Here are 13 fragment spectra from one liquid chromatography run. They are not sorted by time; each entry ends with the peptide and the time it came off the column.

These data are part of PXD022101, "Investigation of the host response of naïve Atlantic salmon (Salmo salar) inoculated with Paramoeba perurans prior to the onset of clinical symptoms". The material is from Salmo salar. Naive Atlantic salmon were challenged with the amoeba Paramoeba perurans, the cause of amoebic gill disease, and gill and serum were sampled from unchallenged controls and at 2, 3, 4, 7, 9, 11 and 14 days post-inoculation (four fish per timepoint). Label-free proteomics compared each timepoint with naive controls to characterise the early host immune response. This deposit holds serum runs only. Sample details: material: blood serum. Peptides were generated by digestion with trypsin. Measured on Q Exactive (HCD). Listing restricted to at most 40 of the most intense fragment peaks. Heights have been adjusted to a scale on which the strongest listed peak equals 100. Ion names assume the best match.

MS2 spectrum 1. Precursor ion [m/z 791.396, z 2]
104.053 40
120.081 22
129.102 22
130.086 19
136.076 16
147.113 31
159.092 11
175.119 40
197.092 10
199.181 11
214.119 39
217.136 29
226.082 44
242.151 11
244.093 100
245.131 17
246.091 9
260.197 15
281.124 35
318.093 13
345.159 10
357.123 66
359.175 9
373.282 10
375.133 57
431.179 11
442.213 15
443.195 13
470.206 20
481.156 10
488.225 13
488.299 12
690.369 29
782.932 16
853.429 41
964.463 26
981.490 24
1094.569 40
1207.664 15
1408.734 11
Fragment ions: 147.113 is y1; 260.197 is y2; 373.282 is y3; 690.369 is y6; 853.429 is y7; 981.490 is y8; 1094.569 is y9; 1207.664 is y10; 244.093 is b2; 375.133 is b3; 129.102 is y1-H2O; 130.086 is y1-NH3; 964.463 is y8-NH3; 226.082 is b2-H2O; 357.123 is b3-H2O; 470.206 is b4-H2O; 217.136 is int. ML-CO; 242.151 is int. LQ; 245.131 is int. ML; 246.091 is int. NM; 318.093 is int. SDD; 359.175 is int. NML; 431.179 is int. SDDI; 481.156 is int. YSDD; 104.053 is imm. M; 136.076 is imm. Y
Best candidate: ENMLLQYSDDIIK, confident
tR = 46.1 min

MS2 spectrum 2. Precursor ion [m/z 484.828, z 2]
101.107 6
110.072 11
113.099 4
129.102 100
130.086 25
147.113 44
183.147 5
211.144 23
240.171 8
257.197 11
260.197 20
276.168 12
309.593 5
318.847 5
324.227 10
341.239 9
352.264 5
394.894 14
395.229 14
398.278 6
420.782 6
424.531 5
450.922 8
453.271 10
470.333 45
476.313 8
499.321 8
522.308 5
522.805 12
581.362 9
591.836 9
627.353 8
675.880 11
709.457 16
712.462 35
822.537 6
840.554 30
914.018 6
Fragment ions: 147.113 is y1; 260.197 is y2; 470.333 is y4; 712.462 is y6; 840.554 is y7; 420.782 is y7^2; 257.197 is b2; 499.321 is b4; 709.457 is b6; 822.537 is b7; 129.102 is y1-H2O; 130.086 is y1-NH3; 581.362 is y5-H2O; 240.171 is b2-NH3; 101.107 is a1; 476.313 is precursor-NH3^2; 183.147 is int. PL-CO; 211.144 is int. PL; 324.227 is int. PLI; 453.271 is int. LEPL
Best candidate: KKLEPLIK, confident
tR = 14.4 min

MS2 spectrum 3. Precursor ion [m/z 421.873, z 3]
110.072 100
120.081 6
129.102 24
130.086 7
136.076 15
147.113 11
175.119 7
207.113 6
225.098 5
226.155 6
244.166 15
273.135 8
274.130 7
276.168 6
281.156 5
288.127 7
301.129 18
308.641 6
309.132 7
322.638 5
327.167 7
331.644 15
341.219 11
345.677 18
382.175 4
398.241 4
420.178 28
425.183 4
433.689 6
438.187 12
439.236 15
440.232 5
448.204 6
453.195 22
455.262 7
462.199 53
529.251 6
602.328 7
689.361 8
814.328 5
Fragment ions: 147.113 is y1; 244.166 is y2; 341.219 is y3; 398.241 is y4; 455.262 is y5; 602.328 is y6; 689.361 is y7; 301.129 is b2; 438.187 is b3; 288.127 is b4^2; 331.644 is b5^2; 433.689 is b7^2; 462.199 is b8^2; 129.102 is y1-H2O; 130.086 is y1-NH3; 226.155 is y2-H2O; 420.178 is b3-H2O; 322.638 is b5-H2O^2; 453.195 is b8-H2O^2; 273.135 is a2; 225.098 is int. HS; 110.072 is imm. H; 120.081 is imm. F; 136.076 is imm. Y
Best candidate: HYHHSFGGPPK, confident
tR = 9.4 min

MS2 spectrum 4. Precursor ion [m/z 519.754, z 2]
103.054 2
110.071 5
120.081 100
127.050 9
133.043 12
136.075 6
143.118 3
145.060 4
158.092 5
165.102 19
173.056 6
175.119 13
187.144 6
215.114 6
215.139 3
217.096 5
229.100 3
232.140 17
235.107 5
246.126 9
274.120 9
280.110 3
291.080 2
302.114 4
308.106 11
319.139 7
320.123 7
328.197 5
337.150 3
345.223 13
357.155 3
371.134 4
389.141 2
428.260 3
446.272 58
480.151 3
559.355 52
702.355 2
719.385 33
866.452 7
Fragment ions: 175.119 is y1; 232.140 is y2; 345.223 is y3; 446.272 is y4; 559.355 is y5; 719.385 is y6; 866.452 is y7; 173.056 is b2; 320.123 is b3; 480.151 is b4; 158.092 is y1-NH3; 215.114 is y2-NH3; 328.197 is y3-NH3; 428.260 is y4-H2O; 702.355 is y6-NH3; 302.114 is b3-H2O; 145.060 is a2; 187.144 is int. IT-CO; 215.139 is int. IT; 246.126 is int. C(cam)I-CO; 274.120 is int. C(cam)I; 280.110 is int. FC(cam)-CO; 308.106 is int. FC(cam); 120.081 is imm. F; 133.043 is imm. C(cam)
Best candidate: GDFC(cam)ITLGR, confident
tR = 33.8 min

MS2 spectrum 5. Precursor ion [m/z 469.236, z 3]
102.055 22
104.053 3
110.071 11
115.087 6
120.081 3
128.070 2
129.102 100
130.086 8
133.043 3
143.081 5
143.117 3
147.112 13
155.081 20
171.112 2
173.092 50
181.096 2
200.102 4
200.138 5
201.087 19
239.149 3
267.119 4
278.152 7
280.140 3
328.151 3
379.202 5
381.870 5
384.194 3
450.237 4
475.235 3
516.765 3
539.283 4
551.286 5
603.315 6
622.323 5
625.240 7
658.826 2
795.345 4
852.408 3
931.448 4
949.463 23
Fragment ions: 147.112 is y1; 278.152 is y2; 379.202 is y3; 450.237 is y4; 551.286 is y5; 622.323 is y6; 852.408 is y8; 949.463 is y9; 475.235 is y9^2; 539.283 is y10^2; 603.315 is y12^2; 201.087 is b2; 129.102 is y1-H2O; 130.086 is y1-NH3; 181.096 is y3-H2O^2; 931.448 is y9-H2O; 658.826 is y13-H2O^2; 173.092 is a2; 200.138 is int. AK; 328.151 is int. PTE; 102.055 is imm. E; 104.053 is imm. M
Best candidate: AEGAKPTEATATMK, confident
tR = 11.7 min

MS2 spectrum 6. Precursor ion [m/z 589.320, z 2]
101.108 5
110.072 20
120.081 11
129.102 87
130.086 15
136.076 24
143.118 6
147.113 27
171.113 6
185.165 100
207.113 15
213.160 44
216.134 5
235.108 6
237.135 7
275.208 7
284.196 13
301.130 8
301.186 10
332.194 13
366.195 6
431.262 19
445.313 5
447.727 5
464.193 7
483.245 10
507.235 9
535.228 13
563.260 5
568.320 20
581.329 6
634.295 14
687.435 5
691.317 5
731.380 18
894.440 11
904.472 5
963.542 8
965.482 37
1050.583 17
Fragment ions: 147.113 is y1; 332.194 is y3; 431.262 is y4; 568.320 is y5; 731.380 is y6; 366.195 is y6^2; 894.440 is y7; 447.727 is y7^2; 965.482 is y8; 483.245 is y8^2; 213.160 is b2; 284.196 is b3; 129.102 is y1-H2O; 130.086 is y1-NH3; 185.165 is a2; 143.118 is int. VA-CO; 171.113 is int. VA; 207.113 is int. AY-CO; 235.108 is int. AY; 237.135 is int. HV; 301.130 is int. YH; 464.193 is int. YYH; 535.228 is int. AYYH; 563.260 is int. YYHV; 101.108 is imm. K; 110.072 is imm. H; 136.076 is imm. Y
Best candidate: IVAYYHVGQK, confident
Likely interfering peptide: KSFEIEGLKK/2 at m/z 589.84, with 216.134 is b2; 275.208 is y2; 445.313 is y4; 687.435 is y6; 904.472 is b8; 1050.583 is y9
tR = 19.7 min

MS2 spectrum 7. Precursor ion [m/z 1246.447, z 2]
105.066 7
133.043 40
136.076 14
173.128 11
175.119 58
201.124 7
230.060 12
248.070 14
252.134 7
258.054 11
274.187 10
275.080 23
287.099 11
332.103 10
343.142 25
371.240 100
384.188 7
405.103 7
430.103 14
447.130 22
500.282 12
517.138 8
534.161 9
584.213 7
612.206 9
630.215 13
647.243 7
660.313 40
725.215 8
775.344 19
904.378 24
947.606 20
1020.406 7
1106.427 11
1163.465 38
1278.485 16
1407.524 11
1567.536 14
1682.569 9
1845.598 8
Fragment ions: 175.119 is y1; 274.187 is y2; 371.240 is y3; 500.282 is y4; 660.313 is y5; 775.344 is y6; 904.378 is y7; 1106.427 is y9; 1163.465 is y10; 1278.485 is y11; 1407.524 is y12; 1567.536 is y13; 1682.569 is y14; 201.124 is b2; 647.243 is b6; 343.142 is b3-H2O; 630.215 is b6-NH3; 173.128 is a2; 230.060 is int. SC(cam)-H2O; 248.070 is int. SC(cam); 275.080 is int. C(cam)N; 287.099 is int. NGD; 332.103 is int. C(cam)NG; 447.130 is int. C(cam)NGD; 133.043 is imm. C(cam); 136.076 is imm. Y
Best candidate: LSC(cam)NGDYDC(cam)EDGSDEDC(cam)EPVR, confident
tR = 22.3 min

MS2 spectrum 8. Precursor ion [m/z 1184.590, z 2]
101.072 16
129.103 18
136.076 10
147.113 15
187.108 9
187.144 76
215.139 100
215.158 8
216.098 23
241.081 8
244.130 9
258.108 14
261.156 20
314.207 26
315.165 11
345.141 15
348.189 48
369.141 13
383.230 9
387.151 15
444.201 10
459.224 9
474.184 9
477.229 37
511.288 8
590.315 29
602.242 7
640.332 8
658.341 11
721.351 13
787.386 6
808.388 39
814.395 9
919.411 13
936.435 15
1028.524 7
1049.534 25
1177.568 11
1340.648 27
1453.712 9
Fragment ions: 147.113 is y1; 261.156 is y2; 348.189 is y3; 477.229 is y4; 590.315 is y5; 721.351 is y6; 808.388 is y7; 936.435 is y8; 1049.534 is y9; 1340.648 is y11; 215.139 is b2; 314.207 is b3; 658.341 is b6; 787.386 is b7; 1028.524 is b9; 129.103 is y1-H2O; 244.130 is y2-NH3; 459.224 is y4-H2O; 919.411 is y8-NH3; 383.230 is b4-H2O; 511.288 is b5-H2O; 640.332 is b6-H2O; 187.144 is a2; 187.108 is int. VS; 216.098 is int. SQ; 258.108 is int. QE; 315.165 is int. VSQ; 345.141 is int. SQE; 369.141 is int. QEE-H2O; 387.151 is int. QEE; 474.184 is int. SQEE; 101.072 is imm. Q; 136.076 is imm. Y
Best candidate: TIVSQEEQIYQLQSMLESNK, confident
tR = 50.5 min

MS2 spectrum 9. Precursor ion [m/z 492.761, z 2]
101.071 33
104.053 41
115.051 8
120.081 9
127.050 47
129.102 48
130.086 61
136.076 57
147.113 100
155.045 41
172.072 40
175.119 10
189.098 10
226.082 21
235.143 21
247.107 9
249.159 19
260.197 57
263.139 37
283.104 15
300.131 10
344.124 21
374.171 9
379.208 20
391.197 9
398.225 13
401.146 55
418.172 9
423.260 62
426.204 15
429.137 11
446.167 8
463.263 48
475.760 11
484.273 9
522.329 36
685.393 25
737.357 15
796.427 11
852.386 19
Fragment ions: 147.113 is y1; 260.197 is y2; 423.260 is y3; 522.329 is y4; 685.393 is y5; 172.072 is b2; 300.131 is b3; 129.102 is y1-H2O; 130.086 is y1-NH3; 796.427 is y6-NH3; 155.045 is b2-NH3; 283.104 is b3-NH3; 446.167 is b4-NH3; 235.143 is int. YV-CO; 263.139 is int. YV; 391.197 is int. QYV; 426.204 is int. YVY; 101.071 is imm. Q; 136.076 is imm. Y
Best candidate: GNQYVYLK, confident
tR = 22.4 min

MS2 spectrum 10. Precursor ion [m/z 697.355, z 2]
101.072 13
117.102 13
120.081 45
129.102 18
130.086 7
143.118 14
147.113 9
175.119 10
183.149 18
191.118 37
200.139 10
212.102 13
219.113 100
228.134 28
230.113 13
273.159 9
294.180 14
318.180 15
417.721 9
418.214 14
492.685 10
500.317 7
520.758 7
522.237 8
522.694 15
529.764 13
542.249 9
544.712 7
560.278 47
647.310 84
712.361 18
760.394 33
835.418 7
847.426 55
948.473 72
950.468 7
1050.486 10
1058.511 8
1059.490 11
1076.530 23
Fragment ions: 175.119 is y1; 560.278 is y6; 647.310 is y7; 760.394 is y8; 847.426 is y9; 948.473 is y10; 1076.530 is y11; 219.113 is b2; 318.180 is b3; 529.764 is y11-H2O^2; 191.118 is a2; 200.139 is int. VQ-CO; 212.102 is int. QT-H2O; 228.134 is int. VQ; 230.113 is int. QT; 101.072 is imm. Q; 120.081 is imm. F
Best candidate: FAVQTSISPSSGGR, confident
tR = 26.0 min

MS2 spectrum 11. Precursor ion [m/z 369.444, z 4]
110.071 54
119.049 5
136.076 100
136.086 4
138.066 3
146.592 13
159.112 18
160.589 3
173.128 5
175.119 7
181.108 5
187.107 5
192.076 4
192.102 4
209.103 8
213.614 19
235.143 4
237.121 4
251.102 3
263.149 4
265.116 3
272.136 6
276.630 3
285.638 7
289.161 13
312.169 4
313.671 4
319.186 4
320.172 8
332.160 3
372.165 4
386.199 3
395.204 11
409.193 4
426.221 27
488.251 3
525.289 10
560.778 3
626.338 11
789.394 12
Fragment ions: 175.119 is y1; 289.161 is y2; 426.221 is y3; 213.614 is y3^2; 525.289 is y4; 263.149 is y4^2; 626.338 is y5; 313.671 is y5^2; 789.394 is y6; 395.204 is y6^2; 488.251 is y8^2; 272.136 is y2-NH3; 409.193 is y3-NH3; 386.199 is y6-H2O^2; 560.778 is y9-H2O^2; 319.186 is b3-H2O; 320.172 is b3-NH3; 160.589 is b3-NH3^2; 285.638 is b5-NH3^2; 159.112 is int. SV-CO; 181.108 is int. AH-CO; 187.107 is int. SV; 209.103 is int. AH; 237.121 is int. YT-CO; 251.102 is int. YS; 265.116 is int. YT; 372.165 is int. AHY; 110.071 is imm. H; 136.076 is imm. Y
Best candidate: KAHYSVYTVHNR, confident
tR = 11.3 min

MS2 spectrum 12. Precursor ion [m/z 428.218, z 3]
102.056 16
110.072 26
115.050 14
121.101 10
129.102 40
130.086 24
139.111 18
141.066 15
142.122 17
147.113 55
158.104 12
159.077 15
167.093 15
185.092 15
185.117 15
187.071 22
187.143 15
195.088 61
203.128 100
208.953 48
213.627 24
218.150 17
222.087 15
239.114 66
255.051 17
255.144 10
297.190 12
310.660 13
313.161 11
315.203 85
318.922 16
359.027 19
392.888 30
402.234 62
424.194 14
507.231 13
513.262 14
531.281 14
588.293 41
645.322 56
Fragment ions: 147.113 is y1; 218.150 is y2; 315.203 is y3; 158.104 is y3^2; 402.234 is y4; 531.281 is y5; 588.293 is y6; 645.322 is y7; 129.102 is y1-H2O; 130.086 is y1-NH3; 297.190 is y3-H2O; 513.262 is y5-H2O; 310.660 is b6-H2O^2; 187.143 is a2; 424.194 is int. THGQ; 102.056 is imm. E; 110.072 is imm. H
Best candidate: ITHGQTGGESPAK, confident
tR = 6.3 min

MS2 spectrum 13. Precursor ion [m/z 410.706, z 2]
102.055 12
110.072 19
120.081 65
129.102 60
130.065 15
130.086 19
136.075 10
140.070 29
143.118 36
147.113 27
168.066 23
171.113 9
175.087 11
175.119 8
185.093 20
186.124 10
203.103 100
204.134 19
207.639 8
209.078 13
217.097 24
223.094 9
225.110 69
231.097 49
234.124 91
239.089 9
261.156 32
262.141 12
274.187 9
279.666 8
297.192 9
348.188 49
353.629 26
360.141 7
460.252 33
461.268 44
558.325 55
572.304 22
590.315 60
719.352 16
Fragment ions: 147.113 is y1; 204.134 is y2; 261.156 is y3; 348.188 is y4; 461.268 is y5; 590.315 is y6; 719.352 is y7; 231.097 is b2; 360.141 is b3; 129.102 is y1-H2O; 130.086 is y1-NH3; 186.124 is y2-H2O; 572.304 is y6-H2O; 203.103 is a2; 102.055 is imm. E
Best candidate: TEELSGGK, confident
tR = 7.4 min